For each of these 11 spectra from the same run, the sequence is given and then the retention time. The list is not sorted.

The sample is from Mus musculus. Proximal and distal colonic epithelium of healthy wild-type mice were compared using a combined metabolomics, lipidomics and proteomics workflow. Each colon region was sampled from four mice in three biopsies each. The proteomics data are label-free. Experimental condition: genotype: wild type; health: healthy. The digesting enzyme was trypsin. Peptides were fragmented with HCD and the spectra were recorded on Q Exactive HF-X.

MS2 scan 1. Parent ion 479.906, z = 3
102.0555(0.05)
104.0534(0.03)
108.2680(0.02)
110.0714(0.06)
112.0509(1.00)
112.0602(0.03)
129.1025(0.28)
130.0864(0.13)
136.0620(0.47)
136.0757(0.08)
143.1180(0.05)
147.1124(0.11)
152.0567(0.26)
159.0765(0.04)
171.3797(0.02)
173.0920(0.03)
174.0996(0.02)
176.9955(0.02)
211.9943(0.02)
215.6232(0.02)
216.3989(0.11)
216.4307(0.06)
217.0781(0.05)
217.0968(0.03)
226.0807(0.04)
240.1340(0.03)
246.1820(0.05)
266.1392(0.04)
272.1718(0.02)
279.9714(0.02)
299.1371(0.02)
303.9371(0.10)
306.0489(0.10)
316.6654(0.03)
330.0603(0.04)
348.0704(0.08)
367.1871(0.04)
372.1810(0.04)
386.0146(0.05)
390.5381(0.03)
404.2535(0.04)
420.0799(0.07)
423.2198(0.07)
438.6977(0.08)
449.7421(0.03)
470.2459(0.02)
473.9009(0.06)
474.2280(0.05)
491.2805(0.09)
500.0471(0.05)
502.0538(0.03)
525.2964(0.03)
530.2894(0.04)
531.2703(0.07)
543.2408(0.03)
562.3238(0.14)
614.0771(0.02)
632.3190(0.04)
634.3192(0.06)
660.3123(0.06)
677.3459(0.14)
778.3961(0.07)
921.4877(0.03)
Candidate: RKMDETDASSAVK
Certainty: 99%
What each peak is: y1 at 147.1124 | y2 at 246.1820 | y4 at 404.2535 | y5 at 491.2805 | y6 at 562.3238 | y7 at 677.3459 | y8 at 778.3961 | b4 at 531.2703 | b4^2 at 266.1392 | b5 at 660.3123 | b7^2 at 438.6977 | y1-H2O at 129.1025 | y1-NH3 at 130.0864 | b6-H2O^2 at 372.1810 | a5 at 632.3190 | p-H2O^3 at 473.9009 | p-NH3^3 at 474.2280 | Imm-E at 102.0555 | Imm-M at 104.0534
Retention time: 27.2 min

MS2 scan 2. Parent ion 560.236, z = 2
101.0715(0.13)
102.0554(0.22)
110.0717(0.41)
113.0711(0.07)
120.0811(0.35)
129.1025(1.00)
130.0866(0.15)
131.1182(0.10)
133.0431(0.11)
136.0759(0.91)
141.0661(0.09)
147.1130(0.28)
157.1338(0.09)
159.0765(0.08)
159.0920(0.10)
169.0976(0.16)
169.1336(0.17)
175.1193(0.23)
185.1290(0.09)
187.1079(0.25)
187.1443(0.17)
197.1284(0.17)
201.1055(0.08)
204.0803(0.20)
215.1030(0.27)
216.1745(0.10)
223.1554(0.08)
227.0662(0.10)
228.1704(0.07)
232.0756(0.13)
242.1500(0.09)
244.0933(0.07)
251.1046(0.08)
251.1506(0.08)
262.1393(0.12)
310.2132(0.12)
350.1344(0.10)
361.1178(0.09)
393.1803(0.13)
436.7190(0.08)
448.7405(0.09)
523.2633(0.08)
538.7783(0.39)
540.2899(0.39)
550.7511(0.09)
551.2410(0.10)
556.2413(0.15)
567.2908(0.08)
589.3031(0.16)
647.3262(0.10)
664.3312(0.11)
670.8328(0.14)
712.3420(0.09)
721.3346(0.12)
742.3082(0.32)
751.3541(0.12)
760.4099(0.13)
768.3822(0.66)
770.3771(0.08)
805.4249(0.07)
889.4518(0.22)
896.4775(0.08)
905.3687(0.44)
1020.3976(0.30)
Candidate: VDYGEYMDK
Certainty: 99%
What each peak is: y1 at 147.1130 | y2 at 262.1393 | y3 at 393.1803 | y4 at 556.2413 | y6 at 742.3082 | y7 at 905.3687 | y8 at 1020.3976 | b2 at 215.1030 | y1-H2O at 129.1025 | y1-NH3 at 130.0866 | a2 at 187.1079 | YGE internal at 350.1344 | Imm-E at 102.0554 | Imm-Y at 136.0759
Probably co-isolated: C[+57.0215]AELEEELK [z=2] - b2 at 232.0756 | b3 at 361.1178 | y5 at 647.3262 | y6 at 760.4099 | y7 at 889.4518
Retention time: 55.0 min

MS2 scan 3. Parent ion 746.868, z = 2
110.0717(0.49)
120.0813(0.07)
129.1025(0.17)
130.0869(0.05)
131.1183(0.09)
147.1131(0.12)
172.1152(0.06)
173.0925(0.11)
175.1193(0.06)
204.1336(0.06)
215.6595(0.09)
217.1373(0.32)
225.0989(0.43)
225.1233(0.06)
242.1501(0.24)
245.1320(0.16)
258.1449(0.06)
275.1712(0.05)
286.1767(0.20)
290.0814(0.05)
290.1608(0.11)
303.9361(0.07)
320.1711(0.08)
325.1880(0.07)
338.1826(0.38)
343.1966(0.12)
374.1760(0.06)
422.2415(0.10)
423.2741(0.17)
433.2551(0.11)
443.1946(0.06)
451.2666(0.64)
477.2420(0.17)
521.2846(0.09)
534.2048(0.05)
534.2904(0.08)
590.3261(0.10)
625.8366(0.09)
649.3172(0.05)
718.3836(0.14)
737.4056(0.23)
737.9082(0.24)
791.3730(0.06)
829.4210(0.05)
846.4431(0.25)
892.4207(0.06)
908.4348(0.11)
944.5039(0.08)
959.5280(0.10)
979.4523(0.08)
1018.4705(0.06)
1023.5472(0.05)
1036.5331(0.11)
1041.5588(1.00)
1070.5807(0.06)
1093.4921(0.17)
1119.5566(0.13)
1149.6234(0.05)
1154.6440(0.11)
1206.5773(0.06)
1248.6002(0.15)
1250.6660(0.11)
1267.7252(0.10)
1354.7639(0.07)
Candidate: MIEC[+57.0215]IQQLSQSR
Certainty: 99%
What each peak is: y1 at 175.1193 | y4 at 477.2420 | y5 at 590.3261 | y6 at 718.3836 | y7 at 846.4431 | y8 at 959.5280 | y9 at 1119.5566 | y10 at 1248.6002 | b2 at 245.1320 | b3 at 374.1760 | b4 at 534.2048 | y7-NH3 at 829.4210 | a2 at 217.1373
Probably co-isolated: LQTLKEELDFQK [z=2] - y1 at 147.1131 | b2 at 242.1501 | y2 at 275.1712 | b3 at 343.1966 | y3 at 422.2415 | y7 at 908.4348 | y8 at 1036.5331 | b9 at 1070.5807 | y9 at 1149.6234 | y10 at 1250.6660
Retention time: 68.7 min

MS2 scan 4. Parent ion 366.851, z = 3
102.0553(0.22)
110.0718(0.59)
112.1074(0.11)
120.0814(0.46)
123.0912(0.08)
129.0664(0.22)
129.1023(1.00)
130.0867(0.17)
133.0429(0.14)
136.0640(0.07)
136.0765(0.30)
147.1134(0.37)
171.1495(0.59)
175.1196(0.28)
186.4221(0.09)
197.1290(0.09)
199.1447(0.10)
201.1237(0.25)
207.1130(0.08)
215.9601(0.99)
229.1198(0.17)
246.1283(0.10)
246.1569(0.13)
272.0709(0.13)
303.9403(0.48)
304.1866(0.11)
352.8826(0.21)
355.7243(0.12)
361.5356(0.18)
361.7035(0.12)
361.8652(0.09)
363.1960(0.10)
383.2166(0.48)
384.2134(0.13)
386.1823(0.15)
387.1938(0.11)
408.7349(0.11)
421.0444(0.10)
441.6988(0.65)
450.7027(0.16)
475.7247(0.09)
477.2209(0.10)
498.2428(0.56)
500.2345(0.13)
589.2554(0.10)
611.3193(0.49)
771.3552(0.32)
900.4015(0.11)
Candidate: VVEC[+57.0215]LDHAR
Certainty: 99%
What each peak is: y1 at 175.1196 | y2 at 246.1569 | y3 at 383.2166 | y4 at 498.2428 | y5 at 611.3193 | y6 at 771.3552 | y6^2 at 386.1823 | y7 at 900.4015 | y7^2 at 450.7027 | y8^2 at 500.2345 | b2 at 199.1447 | y7-H2O^2 at 441.6988 | a2 at 171.1495 | Imm-E at 102.0553 | Imm-H at 110.0718 | Imm-C(cam) at 133.0429
Retention time: 33.0 min

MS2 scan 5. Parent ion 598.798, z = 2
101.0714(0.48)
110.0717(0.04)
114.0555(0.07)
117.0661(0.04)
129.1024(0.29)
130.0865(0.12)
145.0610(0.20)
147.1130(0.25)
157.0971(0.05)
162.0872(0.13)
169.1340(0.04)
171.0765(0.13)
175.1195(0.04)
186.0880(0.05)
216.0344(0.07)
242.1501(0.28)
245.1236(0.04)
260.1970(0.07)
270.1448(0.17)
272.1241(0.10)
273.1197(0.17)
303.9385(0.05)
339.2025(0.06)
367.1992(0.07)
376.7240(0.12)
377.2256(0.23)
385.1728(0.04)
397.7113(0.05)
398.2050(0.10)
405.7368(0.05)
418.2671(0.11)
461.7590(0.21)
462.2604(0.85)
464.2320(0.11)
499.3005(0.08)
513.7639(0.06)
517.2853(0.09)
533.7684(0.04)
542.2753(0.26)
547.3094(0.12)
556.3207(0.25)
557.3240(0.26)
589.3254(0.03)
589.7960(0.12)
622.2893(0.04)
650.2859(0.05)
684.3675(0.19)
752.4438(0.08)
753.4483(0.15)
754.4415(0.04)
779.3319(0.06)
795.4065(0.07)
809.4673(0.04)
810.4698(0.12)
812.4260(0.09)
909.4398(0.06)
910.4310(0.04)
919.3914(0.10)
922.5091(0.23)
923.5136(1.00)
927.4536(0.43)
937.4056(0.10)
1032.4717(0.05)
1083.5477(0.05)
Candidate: [+42.0106]-AGVDQHEGTIK
Certainty: 99%
What each peak is: y1 at 147.1130 | y2 at 260.1970 | y4 at 418.2671 | y5 at 547.3094 | y6 at 684.3675 | y7 at 812.4260 | y8 at 927.4536 | y8^2 at 464.2320 | y9^2 at 513.7639 | y10 at 1083.5477 | y10^2 at 542.2753 | b1 at 114.0555 | b2 at 171.0765 | b3 at 270.1448 | b4 at 385.1728 | b6 at 650.2859 | b7 at 779.3319 | b9 at 937.4056 | y1-H2O at 129.1024 | y1-NH3 at 130.0865 | y7-NH3 at 795.4065 | y7-H2O^2 at 397.7113 | y7-NH3^2 at 398.2050 | y8-H2O at 909.4398 | y8-NH3 at 910.4310 | b9-H2O at 919.3914 | b10-H2O at 1032.4717 | a3 at 242.1501 | p-H2O^2 at 589.7960 | GVD internal at 272.1241 | Imm-Q at 101.0714 | Imm-H at 110.0717
Retention time: 37.3 min

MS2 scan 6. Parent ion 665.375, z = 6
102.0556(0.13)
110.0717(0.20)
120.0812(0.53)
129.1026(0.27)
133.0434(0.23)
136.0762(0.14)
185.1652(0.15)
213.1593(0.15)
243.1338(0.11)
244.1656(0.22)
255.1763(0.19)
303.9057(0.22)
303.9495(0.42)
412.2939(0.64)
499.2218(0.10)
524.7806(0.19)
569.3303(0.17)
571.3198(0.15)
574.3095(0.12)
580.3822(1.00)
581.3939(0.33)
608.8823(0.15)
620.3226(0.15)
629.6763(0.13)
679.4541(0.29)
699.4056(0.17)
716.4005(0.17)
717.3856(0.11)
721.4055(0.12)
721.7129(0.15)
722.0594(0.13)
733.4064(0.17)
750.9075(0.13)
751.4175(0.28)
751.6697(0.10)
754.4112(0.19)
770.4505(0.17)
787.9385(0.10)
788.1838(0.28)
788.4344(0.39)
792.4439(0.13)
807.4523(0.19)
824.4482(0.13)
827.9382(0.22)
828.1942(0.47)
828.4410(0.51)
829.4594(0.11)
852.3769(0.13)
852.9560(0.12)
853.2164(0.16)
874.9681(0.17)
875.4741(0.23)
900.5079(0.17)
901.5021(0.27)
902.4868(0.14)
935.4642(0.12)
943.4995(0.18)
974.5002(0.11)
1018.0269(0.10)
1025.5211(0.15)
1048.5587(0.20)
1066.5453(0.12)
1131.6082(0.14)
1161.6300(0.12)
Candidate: KAVLPAVC[+57.0215]FNRPFLIVIYHTSAQSILFMAKVNNPK
Certainty: 99%
What each peak is: y2 at 244.1656 | y5 at 571.3198 | y6 at 699.4056 | y7 at 770.4505 | y8 at 901.5021 | y9 at 1048.5587 | y9^2 at 524.7806 | y10 at 1161.6300 | y15^2 at 824.4482 | y16^2 at 874.9681 | y17^2 at 943.4995 | y20^3 at 754.4112 | b4 at 412.2939 | b5^2 at 255.1763 | b6 at 580.3822 | b7 at 679.4541 | b13^2 at 750.9075 | b14^2 at 807.4523 | y1-H2O at 129.1026 | VL-CO internal at 185.1652 | VL internal at 213.1593 | Imm-H at 110.0717 | Imm-F at 120.0812 | Imm-C(cam) at 133.0434 | Imm-Y at 136.0762 | y16^2 isotope at 875.4741
Retention time: 117.9 min

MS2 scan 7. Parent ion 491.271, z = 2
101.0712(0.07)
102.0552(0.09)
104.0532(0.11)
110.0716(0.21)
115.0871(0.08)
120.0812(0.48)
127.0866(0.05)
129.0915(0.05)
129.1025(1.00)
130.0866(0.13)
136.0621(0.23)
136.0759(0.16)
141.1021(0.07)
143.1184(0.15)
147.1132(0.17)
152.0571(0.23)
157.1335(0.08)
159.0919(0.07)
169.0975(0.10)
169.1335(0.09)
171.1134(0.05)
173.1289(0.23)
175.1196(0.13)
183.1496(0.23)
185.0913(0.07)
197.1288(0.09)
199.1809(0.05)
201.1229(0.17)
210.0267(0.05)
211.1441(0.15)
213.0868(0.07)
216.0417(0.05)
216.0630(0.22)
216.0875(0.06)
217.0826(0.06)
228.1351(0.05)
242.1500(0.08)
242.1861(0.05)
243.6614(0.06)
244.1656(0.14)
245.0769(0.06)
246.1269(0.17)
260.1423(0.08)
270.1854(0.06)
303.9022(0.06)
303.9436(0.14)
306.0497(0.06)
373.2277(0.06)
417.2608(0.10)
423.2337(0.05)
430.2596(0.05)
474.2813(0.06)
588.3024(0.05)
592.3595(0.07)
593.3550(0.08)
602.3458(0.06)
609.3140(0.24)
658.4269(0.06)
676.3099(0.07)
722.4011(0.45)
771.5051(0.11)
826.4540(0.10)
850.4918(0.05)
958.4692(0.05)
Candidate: MKLWFTR
Certainty: 98%
What each peak is: y1 at 175.1196 | y3 at 423.2337 | y4 at 609.3140 | y5 at 722.4011 | y6 at 850.4918 | b2 at 260.1423 | b3 at 373.2277 | Imm-M at 104.0532 | Imm-F at 120.0812 | Imm-W at 159.0919
Retention time: 76.6 min

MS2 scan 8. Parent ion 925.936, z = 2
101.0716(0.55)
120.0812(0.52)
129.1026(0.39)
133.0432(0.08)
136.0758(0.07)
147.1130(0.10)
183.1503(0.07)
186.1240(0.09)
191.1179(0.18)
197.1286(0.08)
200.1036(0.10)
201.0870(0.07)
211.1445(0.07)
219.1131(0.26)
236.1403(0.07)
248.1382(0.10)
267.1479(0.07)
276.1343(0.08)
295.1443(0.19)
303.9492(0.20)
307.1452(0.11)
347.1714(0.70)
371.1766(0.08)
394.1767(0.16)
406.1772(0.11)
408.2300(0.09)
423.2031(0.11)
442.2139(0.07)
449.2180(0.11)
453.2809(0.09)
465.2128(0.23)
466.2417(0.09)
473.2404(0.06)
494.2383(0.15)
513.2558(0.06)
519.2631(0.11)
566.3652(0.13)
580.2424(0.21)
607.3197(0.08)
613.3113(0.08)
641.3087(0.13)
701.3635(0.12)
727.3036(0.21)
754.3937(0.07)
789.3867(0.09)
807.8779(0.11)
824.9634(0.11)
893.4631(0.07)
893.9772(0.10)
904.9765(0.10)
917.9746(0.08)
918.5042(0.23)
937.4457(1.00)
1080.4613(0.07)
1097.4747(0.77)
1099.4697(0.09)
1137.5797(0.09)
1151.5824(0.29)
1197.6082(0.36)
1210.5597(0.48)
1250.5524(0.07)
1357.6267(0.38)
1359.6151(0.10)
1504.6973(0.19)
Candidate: FAQFFLC[+57.0215]PLFDASC[+57.0215]K
Certainty: 99%
What each peak is: y1 at 147.1130 | y2 at 307.1452 | y3 at 394.1767 | y4 at 465.2128 | y5 at 580.2424 | y6 at 727.3036 | y8 at 937.4457 | y9 at 1097.4747 | y10 at 1210.5597 | y11 at 1357.6267 | y12 at 1504.6973 | b2 at 219.1131 | b3 at 347.1714 | b4 at 494.2383 | b5 at 641.3087 | b6 at 754.3937 | y1-H2O at 129.1026 | y13-H2O^2 at 807.8779 | a2 at 191.1179 | a4 at 466.2417 | a5 at 613.3113 | PL-CO internal at 183.1503 | AQ internal at 200.1036 | PL internal at 211.1445 | QF-CO internal at 248.1382 | FF-CO internal at 267.1479 | QF internal at 276.1343 | FF internal at 295.1443 | LC[+57.0215]P internal at 371.1766 | FFL internal at 408.2300 | QFF internal at 423.2031 | PLFD internal at 473.2404 | Imm-Q at 101.0716 | Imm-F at 120.0812 | Imm-C(cam) at 133.0432
Retention time: 115.0 min

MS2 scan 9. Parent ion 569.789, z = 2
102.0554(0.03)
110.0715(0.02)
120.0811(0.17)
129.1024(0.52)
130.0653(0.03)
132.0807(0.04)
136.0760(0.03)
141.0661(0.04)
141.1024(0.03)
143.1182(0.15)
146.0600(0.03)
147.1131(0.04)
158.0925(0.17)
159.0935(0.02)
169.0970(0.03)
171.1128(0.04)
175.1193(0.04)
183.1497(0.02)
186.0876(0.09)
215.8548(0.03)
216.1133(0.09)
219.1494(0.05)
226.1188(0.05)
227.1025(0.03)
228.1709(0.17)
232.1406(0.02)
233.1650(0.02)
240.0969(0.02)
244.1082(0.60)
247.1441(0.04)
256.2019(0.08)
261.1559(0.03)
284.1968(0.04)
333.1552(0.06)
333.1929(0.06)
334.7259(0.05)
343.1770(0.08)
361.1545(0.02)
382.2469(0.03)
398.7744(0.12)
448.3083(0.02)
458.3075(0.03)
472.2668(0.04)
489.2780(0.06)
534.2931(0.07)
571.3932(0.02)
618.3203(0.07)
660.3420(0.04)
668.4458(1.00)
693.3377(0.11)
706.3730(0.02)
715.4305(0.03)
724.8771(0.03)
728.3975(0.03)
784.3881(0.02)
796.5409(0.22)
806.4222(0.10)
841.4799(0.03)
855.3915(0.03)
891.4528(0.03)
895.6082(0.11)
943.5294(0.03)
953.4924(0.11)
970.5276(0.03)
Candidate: NAFISC[+57.0215]IWK
Certainty: 99%
What each peak is: y1 at 147.1131 | y2 at 333.1929 | y5 at 693.3377 | y6 at 806.4222 | y7 at 953.4924 | b2 at 186.0876 | b3 at 333.1552 | y1-H2O at 129.1024 | a2 at 158.0925 | Imm-F at 120.0811 | Imm-W at 159.0935
Retention time: 88.2 min

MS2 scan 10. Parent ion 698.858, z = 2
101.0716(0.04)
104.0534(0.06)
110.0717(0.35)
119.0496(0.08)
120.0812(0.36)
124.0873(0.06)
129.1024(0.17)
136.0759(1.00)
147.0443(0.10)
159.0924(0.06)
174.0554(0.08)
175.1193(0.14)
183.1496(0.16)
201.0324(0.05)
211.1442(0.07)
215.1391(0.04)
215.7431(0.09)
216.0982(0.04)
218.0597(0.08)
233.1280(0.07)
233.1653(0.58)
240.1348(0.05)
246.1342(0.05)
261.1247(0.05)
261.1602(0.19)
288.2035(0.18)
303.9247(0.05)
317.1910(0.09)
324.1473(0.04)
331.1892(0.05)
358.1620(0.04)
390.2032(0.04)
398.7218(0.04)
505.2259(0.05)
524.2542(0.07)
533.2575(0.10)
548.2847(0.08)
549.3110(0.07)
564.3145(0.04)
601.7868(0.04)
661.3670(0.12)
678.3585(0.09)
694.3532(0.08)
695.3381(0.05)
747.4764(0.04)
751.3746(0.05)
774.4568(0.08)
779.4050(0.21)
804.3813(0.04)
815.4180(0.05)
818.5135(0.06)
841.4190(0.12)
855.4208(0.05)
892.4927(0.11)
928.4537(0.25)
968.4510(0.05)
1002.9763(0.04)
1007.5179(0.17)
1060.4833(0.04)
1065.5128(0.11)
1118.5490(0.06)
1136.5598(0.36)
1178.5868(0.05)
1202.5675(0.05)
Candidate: FIEDLTENFLR
Certainty: 99%
What each peak is: y1 at 175.1193 | y2 at 288.2035 | y4 at 549.3110 | y5 at 678.3585 | y6 at 779.4050 | y7 at 892.4927 | y8 at 1007.5179 | y9 at 1136.5598 | b2 at 261.1602 | b3 at 390.2032 | b4 at 505.2259 | y9-H2O at 1118.5490 | a2 at 233.1653 | IED internal at 358.1620 | Imm-F at 120.0812
Retention time: 100.9 min

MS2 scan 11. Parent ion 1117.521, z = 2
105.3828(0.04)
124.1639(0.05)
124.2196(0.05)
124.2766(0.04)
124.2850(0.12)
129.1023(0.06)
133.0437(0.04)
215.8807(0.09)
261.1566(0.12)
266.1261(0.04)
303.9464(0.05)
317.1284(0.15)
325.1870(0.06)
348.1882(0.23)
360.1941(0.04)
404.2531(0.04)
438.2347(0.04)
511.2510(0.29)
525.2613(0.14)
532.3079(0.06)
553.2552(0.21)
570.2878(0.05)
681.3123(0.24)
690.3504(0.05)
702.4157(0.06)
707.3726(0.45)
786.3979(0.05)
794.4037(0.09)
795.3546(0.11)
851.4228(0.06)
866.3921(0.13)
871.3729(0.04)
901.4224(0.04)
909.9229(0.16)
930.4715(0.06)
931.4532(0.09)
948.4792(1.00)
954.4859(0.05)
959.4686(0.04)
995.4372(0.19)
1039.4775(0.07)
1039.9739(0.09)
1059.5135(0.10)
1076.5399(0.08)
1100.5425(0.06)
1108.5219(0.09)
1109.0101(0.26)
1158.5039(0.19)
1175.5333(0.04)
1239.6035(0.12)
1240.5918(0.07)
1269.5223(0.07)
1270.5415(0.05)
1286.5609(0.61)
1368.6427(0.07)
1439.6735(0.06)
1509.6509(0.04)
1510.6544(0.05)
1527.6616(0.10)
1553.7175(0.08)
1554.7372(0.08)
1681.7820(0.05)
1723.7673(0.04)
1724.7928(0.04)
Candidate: GVC[+57.0215]VHQNAEYQPGSPVYSNK
Certainty: 99%
What each peak is: y2 at 261.1566 | y3 at 348.1882 | y4 at 511.2510 | y6 at 707.3726 | y7 at 794.4037 | y8 at 851.4228 | y9 at 948.4792 | y10 at 1076.5399 | y11 at 1239.6035 | y12 at 1368.6427 | y13 at 1439.6735 | y14 at 1553.7175 | y15 at 1681.7820 | y16^2 at 909.9229 | y17^2 at 959.4686 | y18^2 at 1039.4775 | b3 at 317.1284 | b5 at 553.2552 | b6 at 681.3123 | b7 at 795.3546 | b8 at 866.3921 | b9 at 995.4372 | b10 at 1158.5039 | b11 at 1286.5609 | b14 at 1527.6616 | b16 at 1723.7673 | y6-NH3 at 690.3504 | y9-H2O at 930.4715 | y9-NH3 at 931.4532 | y10-NH3 at 1059.5135 | y16-NH3^2 at 901.4224 | b11-NH3 at 1269.5223 | b14-H2O at 1509.6509 | b14-NH3 at 1510.6544 | a2 at 129.1023 | a5 at 525.2613 | p-H2O^2 at 1108.5219 | p-NH3^2 at 1109.0101 | HQ internal at 266.1261 | PVY internal at 360.1941 | PGSPV internal at 438.2347 | Imm-C(cam) at 133.0437 | y18^2 isotope at 1039.9739
Retention time: 48.7 min